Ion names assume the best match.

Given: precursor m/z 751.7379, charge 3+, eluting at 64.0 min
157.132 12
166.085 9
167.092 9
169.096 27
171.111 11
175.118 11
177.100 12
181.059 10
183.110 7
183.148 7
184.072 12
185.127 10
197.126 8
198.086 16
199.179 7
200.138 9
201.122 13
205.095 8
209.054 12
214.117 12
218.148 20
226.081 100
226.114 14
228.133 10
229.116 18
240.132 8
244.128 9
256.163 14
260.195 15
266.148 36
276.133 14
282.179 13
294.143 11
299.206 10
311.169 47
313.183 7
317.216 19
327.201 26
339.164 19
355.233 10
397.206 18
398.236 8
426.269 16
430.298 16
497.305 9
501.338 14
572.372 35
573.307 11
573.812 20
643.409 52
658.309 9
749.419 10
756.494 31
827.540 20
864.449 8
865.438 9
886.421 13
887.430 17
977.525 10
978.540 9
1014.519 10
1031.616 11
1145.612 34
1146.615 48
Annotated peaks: 218.148 y2 +AK, 317.216 y3 +V, 430.298 y4 +L, 501.338 y5 +A, 572.372 y6 +A, 643.409 y7 +A, 756.494 y8 +I, 827.540 y9 +A, 1031.616 y11 +GF, 977.525 y21++, 229.116 b2 +LD, 200.138 y2-H2O, 299.206 y3-H2O, 339.164 b4-H2O, 201.122 a2, 214.117 int(GVG), 228.133 int(GLG), 256.163 int(AIA), 276.133 int(GFA), 327.201 int(GVGL), 355.233 int(AALV)
Peptide call: LDAGSFGTM(+15.99)GVGLGFAIAAALVAK
Estimated probability: 0.90
Mods: oxidation on M9; Elemental formula: C102H165N25O30S; Monoisotopic mass: 2252.1875 Da; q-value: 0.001; Observed mass: 2252.192 Da

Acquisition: Proteins were digested with trypsin. Fragmentation was done with HCD.